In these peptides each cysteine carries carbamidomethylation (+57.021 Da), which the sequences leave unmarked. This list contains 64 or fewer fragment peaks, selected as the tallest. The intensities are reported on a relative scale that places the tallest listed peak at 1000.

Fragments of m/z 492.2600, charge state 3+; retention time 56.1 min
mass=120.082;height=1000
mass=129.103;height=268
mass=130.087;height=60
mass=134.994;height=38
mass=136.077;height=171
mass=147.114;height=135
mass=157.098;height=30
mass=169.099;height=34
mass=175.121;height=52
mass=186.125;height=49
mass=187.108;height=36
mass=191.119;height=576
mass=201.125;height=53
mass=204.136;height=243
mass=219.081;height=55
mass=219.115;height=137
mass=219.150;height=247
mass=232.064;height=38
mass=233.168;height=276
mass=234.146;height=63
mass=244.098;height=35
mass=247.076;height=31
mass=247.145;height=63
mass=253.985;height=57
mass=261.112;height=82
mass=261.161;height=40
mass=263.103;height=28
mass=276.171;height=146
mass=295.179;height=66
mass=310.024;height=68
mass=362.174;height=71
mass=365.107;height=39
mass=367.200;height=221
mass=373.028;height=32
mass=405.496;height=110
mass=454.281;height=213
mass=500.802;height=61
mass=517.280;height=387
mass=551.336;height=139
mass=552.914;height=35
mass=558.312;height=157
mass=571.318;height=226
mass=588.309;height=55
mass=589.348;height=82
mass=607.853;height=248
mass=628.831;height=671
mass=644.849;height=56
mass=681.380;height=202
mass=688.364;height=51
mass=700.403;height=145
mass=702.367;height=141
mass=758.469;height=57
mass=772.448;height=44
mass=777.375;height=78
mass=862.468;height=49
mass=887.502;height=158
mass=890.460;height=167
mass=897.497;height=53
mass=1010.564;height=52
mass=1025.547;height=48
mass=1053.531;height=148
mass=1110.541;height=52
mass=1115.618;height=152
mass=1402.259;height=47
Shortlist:
1. AFDMINRFIYGK, probability 99%
Chemical formula: C69H103N17O17S; Precursor error: +9.7 ppm; Intensity explained: 51%; Bonds covered: 7 of 11; From protein: Probable serine carboxypeptidase CPVL (CPVL, Q9H3G5)
Assignments:
  120.082 Imm-F
  129.103 y1-H2O
  130.087 y1-NH3
  136.077 Imm-Y
  147.114 y1
  186.125 y2-H2O
  187.108 y2-NH3
  191.119 a2
  204.136 y2
  219.081 internal-DM-CO
  219.115 b2
  233.168 internal-FI-CO
  247.076 internal-DM
  261.161 internal-FI
  263.103 internal-FD
  367.200 y3
  571.318 y9++
  628.831 y10++
  702.367 y11++
  897.497 y7

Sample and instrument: Species: Homo sapiens. Digestion was done with trypsin. The experiment used HCD for fragmentation.